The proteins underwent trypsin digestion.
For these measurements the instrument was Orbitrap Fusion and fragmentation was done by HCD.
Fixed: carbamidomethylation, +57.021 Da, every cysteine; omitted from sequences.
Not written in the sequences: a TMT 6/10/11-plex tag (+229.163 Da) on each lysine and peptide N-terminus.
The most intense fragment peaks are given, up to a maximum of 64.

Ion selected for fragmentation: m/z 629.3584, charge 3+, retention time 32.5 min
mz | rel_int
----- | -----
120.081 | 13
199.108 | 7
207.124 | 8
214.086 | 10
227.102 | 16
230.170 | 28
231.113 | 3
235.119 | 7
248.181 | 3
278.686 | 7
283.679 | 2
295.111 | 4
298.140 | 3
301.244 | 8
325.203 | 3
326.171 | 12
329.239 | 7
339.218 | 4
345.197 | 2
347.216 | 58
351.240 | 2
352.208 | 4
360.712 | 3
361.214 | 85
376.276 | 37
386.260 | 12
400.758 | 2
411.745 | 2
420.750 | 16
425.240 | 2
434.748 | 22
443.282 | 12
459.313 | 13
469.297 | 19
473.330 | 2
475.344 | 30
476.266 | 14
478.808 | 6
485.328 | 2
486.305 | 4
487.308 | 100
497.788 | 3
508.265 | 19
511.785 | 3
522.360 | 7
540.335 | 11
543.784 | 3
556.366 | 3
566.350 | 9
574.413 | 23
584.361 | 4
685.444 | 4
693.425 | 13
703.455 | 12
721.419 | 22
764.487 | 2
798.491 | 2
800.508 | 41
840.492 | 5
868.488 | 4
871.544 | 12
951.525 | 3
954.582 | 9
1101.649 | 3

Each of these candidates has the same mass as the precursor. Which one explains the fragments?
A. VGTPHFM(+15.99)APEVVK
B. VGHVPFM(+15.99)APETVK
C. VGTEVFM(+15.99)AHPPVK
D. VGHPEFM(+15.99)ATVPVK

(A)
The counts of b and y ions that match are 17 for A, 4 for B, 5 for C and 4 for D.

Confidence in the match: 0.99
Annotated peaks: [(120.081, "F immonium"), (199.108, "internal TP"), (207.124, "internal PH-CO"), (227.102, "internal PE"), (230.170, "cleaved tag"), (235.119, "internal PH"), (295.111, "internal FM(+15.99)"), (298.140, "internal APE"), (301.244, "a1"), (326.171, "internal PEV"), (329.239, "b1"), (352.208, "b5-H2O++"), (361.214, "b5++"), (376.276, "y1"), (386.260, "b2"), (400.758, "y5++"), (425.240, "internal PEVV"), (434.748, "b6++"), (459.313, "a3"), (469.297, "b3-H2O"), (475.344, "y2"), (487.308, "b3"), (508.265, "b7++"), (543.784, "b8++"), (556.366, "a4"), (566.350, "b4-H2O"), (574.413, "y3"), (584.361, "b4"), (685.444, "y4-H2O"), (693.425, "a5"), (703.455, "y4"), (721.419, "b5"), (800.508, "y5"), (840.492, "a6"), (868.488, "b6"), (871.544, "y6"), (951.525, "b7-CH4SO"), (954.582, "y7-CH4SO"), (1101.649, "y8-CH4SO")]